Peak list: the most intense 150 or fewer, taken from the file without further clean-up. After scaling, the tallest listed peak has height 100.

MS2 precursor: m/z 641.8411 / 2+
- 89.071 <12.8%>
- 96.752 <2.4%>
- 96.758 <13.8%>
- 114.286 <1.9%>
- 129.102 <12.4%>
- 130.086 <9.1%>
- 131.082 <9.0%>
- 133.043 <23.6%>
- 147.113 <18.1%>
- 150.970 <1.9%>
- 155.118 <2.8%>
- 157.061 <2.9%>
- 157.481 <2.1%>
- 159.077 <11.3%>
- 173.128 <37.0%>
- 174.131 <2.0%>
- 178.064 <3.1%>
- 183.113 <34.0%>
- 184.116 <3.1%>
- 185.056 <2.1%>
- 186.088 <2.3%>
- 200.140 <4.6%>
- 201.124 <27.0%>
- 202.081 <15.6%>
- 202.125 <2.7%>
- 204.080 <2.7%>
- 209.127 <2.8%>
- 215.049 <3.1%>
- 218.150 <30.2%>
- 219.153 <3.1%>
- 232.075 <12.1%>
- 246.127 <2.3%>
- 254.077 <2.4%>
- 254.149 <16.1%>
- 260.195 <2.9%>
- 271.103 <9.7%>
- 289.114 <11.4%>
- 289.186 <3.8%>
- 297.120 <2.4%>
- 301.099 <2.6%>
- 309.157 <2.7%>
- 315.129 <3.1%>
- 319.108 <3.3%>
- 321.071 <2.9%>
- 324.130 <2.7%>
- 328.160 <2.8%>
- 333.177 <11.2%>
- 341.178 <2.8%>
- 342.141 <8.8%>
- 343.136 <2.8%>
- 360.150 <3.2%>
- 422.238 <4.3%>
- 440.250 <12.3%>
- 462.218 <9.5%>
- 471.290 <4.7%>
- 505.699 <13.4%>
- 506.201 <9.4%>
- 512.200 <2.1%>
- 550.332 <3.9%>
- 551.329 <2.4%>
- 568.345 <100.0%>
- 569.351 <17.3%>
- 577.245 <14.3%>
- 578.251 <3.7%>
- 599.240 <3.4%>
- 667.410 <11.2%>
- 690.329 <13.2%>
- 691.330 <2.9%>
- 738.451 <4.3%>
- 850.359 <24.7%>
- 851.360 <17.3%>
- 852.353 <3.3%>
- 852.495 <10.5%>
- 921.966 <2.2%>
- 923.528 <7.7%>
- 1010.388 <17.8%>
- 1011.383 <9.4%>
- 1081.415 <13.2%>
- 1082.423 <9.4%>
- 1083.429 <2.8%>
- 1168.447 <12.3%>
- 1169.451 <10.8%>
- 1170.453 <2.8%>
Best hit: SNSAANAVPPNLK
Conf.: 0.99
Alternative assignments: nothing close
Modifications: none
Theoretical neutral mass: 1281.6677 Da
Precursor error: -0.1 ppm
Backbone bonds with an ion: 10 of 12
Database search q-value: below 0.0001
Protein match: Aminopeptidase (TRIADDRAFT_35766, B3RU54)
Location: 732-744
Order not fixed by the main ion series: S1-N2, P10-N11
Peaks accounted for: 129.10 [y1-H2O], 130.09 [y1-NH3], 147.11 [y1], 185.06 [b2-NH3], 202.08 [b2], 260.20 [y2], 271.10 [b3-H2O], 289.11 [b3], 309.16 [internal-PPN], 328.16 [internal-AANA], 342.14 [b4-H2O], 360.15 [b4], 422.24 [internal-PPNL], 471.29 [y4], 568.35 [y5], 569.35 [y5 13C], 599.24 [b7-NH3], 667.41 [y6], 738.45 [y7], 852.50 [y8], 923.53 [y9]
Likely co-fragmented peptide: ISAC[Carbamidomethyl]C[Carbamidomethyl]LDEDAK, 2+, precursor 641.28. Ions: 201.12 [b2], 218.15 [y2], 333.18 [y3], 462.22 [y4], 577.25 [y5], 690.33 [y6], 850.36 [y7], 1010.39 [y8]

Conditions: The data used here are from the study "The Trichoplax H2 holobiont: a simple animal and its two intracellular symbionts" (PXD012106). Sample from Trichoplax sp. H2. The proteins had been digested by trypsin. Fragmentation by HCD; spectra measured on Q Exactive.